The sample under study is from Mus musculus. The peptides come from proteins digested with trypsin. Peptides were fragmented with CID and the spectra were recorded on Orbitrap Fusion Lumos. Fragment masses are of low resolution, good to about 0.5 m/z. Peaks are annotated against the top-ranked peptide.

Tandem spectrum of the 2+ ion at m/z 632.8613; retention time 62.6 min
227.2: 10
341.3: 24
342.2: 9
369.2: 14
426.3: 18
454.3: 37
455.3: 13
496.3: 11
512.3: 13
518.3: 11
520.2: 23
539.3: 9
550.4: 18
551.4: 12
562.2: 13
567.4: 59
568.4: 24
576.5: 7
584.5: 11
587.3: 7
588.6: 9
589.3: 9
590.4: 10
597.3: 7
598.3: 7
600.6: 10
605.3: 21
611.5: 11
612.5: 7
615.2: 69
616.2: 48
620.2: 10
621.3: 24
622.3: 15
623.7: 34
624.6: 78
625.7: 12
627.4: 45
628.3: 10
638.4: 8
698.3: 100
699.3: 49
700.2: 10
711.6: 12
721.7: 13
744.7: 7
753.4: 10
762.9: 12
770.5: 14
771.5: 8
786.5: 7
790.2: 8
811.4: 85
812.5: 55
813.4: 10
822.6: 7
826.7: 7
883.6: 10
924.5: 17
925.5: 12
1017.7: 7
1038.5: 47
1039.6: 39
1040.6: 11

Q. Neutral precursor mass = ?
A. 1263.708 Da, from (m/z − 1.00728) × 2.

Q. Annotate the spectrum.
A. {"512.3": "y4", "627.4": "y5 +D", "698.3": "y6 +A", "811.4": "y7 +L", "924.5": "y8 +I", "1038.5": "y9 +N", "576.5": "y10²⁺ +L", "227.2": "b2 +LL", "341.3": "b3 +N", "454.3": "b4 +I", "567.4": "b5 +L", "638.4": "b6 +A", "753.4": "b7 +D", "1017.7": "b9 +YT", "550.4": "b5-NH3", "621.3": "b6-NH3", "426.3": "a4", "623.7": "prec-H2O²⁺", "455.3": "b4+i", "568.4": "b5+i", "628.3": "y5+i", "699.3": "y6+i", "812.5": "y7+i", "925.5": "y8+i", "1039.6": "y9+i"}

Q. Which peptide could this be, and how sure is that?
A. LLNILADYTTK
Match confidence: 99%

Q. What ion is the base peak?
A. The peak at m/z 698.3 comes from y6, that is, the last 6 residues (ADYTTK), charge 1+.